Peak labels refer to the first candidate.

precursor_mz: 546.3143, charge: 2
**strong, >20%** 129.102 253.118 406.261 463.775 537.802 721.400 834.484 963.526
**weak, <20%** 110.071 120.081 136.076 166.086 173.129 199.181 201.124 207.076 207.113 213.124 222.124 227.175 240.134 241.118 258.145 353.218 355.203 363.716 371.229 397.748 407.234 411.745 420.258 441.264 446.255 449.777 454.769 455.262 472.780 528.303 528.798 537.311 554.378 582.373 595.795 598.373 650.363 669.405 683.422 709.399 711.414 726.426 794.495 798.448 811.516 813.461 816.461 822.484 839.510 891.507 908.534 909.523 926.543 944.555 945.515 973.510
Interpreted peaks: y1 = 166.086 | y2 = 253.118 | y5 = 650.363 | y6 = 721.400 | y7 = 834.484 | y8 = 963.526 | b2 = 258.145 | b3 = 371.229 | b5 = 598.373 | b6 = 726.426 | b6++ = 363.716 | b7 = 839.510 | b7++ = 420.258 | b8 = 926.543 | b8++ = 463.775 | y8-H2O = 945.515 | b2-H2O = 240.134 | b2-NH3 = 241.118 | b3-H2O = 353.218 | b4-NH3++ = 213.124 | b6-NH3 = 709.399 | b6-NH3++ = 355.203 | b7-NH3 = 822.484 | b7-NH3++ = 411.745 | b8-H2O = 908.534 | b8-NH3 = 909.523 | b8-H2O++ = 454.769 | b8-NH3++ = 455.262 | a7 = 811.516 | precursor-H2O++ = 537.311 | precursor-NH3++ = 537.802 | int IS-CO = 173.129 | int IS = 201.124 | imm(F) = 120.081
Possible peptides:
* KELARQISF [99%]
Mods: none
Calculated monoisotopic mass: 1090.6135 Da
Intensity explained: 73%
Species: Homo sapiens
Order not shown by the fragments: none

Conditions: Sampled organism(s): Homo sapiens. These peptides were analyzed without prior protease digestion. Spectra were acquired by HCD fragmentation; the instrument was Orbitrap Fusion Lumos.